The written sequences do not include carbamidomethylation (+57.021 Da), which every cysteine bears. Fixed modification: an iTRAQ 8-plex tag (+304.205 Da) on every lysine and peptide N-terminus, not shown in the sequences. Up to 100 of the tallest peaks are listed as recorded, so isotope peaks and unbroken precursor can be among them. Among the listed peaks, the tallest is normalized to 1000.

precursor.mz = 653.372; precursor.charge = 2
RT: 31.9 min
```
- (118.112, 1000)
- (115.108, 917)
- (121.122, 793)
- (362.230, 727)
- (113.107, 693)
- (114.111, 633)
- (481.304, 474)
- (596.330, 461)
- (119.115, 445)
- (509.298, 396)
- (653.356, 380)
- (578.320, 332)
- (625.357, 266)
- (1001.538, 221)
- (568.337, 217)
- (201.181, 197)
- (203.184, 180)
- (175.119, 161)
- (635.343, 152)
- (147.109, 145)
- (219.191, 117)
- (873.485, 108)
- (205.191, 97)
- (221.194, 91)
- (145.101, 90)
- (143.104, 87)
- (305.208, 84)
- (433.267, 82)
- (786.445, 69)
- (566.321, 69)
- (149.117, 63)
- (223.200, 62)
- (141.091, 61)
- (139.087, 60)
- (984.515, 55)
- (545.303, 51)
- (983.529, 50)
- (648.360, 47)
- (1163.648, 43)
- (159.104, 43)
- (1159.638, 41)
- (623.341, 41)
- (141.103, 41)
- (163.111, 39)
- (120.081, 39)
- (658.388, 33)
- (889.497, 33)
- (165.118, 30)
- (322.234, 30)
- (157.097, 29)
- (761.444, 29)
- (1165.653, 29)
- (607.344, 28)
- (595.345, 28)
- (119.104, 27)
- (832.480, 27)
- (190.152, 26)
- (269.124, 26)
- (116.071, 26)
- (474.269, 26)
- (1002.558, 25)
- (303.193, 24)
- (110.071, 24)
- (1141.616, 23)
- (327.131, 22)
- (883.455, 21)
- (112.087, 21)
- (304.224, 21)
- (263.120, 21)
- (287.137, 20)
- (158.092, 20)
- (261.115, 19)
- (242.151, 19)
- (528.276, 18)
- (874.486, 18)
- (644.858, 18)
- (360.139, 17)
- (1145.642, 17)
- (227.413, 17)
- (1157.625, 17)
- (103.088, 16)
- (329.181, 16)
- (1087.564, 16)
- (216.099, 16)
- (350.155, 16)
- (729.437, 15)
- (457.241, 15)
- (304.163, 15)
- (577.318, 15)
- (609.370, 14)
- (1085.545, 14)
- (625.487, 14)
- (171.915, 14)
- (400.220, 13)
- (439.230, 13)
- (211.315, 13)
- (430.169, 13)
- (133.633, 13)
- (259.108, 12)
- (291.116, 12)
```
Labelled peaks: {"175.119": "y1", "304.163": "y2", "474.269": "y4", "545.303": "y5", "658.388": "y6", "729.437": "y7", "786.445": "y8", "873.485": "y9", "433.267": "b1", "577.318": "b3", "648.360": "b4", "761.444": "b5", "832.480": "b6", "889.497": "b7", "158.092": "y1-17", "287.137": "y2-17", "400.220": "y3-17", "457.241": "y4-17", "528.276": "y5-17", "644.858": "precursor-17(2+)", "112.087": "imm R-17", "113.107": "reporter ion", "114.111": "reporter ion", "115.108": "reporter ion", "118.112": "reporter ion", "119.104": "reporter ion", "119.115": "reporter ion", "121.122": "reporter ion", "874.486": "y9 iso1"}
Ranking:
#1 QSGALAGLER (90%)
PTMs: only the fixed ones; Share of listed intensity explained: 46%; Source protein: Angiopoietin-2 (ANGPT4, A0A452F3Z3); Position in protein: 230-239; Species: Capra hircus

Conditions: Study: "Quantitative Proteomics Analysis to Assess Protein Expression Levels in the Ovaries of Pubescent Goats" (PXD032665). This one is from Capra hircus. For digestion, trypsin was used. These spectra were measured on Q Exactive HF.